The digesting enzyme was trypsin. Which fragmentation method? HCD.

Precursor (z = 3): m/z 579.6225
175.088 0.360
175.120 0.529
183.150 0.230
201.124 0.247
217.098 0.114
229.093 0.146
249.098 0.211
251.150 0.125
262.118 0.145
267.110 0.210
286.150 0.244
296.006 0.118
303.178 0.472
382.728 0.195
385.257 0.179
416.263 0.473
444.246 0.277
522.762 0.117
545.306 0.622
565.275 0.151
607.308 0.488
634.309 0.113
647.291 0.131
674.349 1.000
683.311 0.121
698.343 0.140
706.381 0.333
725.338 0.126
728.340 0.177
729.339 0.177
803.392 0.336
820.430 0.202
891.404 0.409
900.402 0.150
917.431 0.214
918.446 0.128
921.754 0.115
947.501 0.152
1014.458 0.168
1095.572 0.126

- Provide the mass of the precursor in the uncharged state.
  It is 1735.846 Da, since (m/z − 1.00728) × 3 gives that value.

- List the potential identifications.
  1) KSDIYVNNEEEIQR | 99%

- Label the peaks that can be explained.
  175.120: y1, 229.093: internal NN, 286.150: y2-NH3, 303.178: y2, 416.263: y3, 444.246: b4, 545.306: y4, 607.308: b5, 674.349: y5, 706.381: b6, 803.392: y6, 820.430: b7, 900.402: y7-NH3, 917.431: y7, 1014.458: y8-NH3

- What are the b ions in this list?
  b4, b5, b6 and b7.